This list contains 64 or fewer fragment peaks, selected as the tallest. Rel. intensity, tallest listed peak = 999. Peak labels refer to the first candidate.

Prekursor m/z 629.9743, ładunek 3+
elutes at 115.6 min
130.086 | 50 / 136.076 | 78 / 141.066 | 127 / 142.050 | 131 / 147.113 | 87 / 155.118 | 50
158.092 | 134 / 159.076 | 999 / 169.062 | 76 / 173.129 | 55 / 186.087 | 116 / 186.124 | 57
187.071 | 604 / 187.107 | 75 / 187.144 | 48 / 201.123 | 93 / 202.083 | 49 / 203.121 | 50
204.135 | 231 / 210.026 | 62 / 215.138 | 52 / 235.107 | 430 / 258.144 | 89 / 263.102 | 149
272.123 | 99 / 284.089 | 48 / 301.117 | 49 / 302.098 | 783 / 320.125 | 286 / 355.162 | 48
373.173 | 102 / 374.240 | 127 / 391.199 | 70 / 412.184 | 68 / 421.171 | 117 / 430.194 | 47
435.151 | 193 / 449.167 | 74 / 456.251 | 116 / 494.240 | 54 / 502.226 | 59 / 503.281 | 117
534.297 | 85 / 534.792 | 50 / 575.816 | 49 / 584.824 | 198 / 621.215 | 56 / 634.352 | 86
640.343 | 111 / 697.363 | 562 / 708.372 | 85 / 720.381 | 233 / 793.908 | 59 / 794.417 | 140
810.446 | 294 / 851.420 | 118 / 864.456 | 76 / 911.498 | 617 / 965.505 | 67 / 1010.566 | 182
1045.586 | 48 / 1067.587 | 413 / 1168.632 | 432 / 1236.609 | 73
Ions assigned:
| m/z | ion |
|---|---|
| 147.113 | y1 |
| 204.135 | y2 |
| 374.240 | y4 |
| 503.281 | y5 |
| 640.343 | y6 |
| 697.363 | y7 |
| 810.446 | y8 |
| 911.498 | y9 |
| 456.251 | y9++ |
| 1010.566 | y10 |
| 1067.587 | y11 |
| 534.297 | y11++ |
| 1168.632 | y12 |
| 584.824 | y12++ |
| 634.352 | y13++ |
| 720.381 | y15++ |
| 793.908 | y16++ |
| 851.420 | y17++ |
| 187.071 | b2 |
| 302.098 | b3 |
| 449.167 | b4 |
| 621.215 | b6 |
| 130.086 | y1-NH3 |
| 186.124 | y2-H2O |
| 187.107 | y2-NH3 |
| 575.816 | y12-H2O++ |
| 169.062 | b2-H2O |
| 284.089 | b3-H2O |
| 159.076 | a2 |
| 421.171 | a4 |
| 173.129 | internal VT-CO |
| 187.144 | internal TL-CO |
| 201.123 | internal VT |
| 215.138 | internal TL |
| 235.107 | internal DF-CO |
| 258.144 | internal VTG |
| 263.102 | internal DF |
| 272.123 | internal GDV |
| 320.125 | internal DFG |
| 373.173 | internal GDVT |
| 435.151 | internal DFGD |
Matches:
  N(deam)ADFGDVTGVTLGHEGIGK - probable, 95%
Calculated mass: 1886.9010 Da | Error: +0.0 ppm | Intensity explained: 83% | Backbone bonds with an ion: 15 of 18 | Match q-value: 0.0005 | From protein: Alcohol dehydrogenase (adh, Q99W07) | Residues: 45-63 | Neutral mass: 1886.901 Da | Order not fixed by the main ion series: N1-A2, G5-D6, G16-I17

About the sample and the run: Species of origin: Staphylococcus aureus. Experimental condition: material: cytoplasmic proteins; method: label-free nanoLC-MS/MS. The peptides result from digestion with trypsin.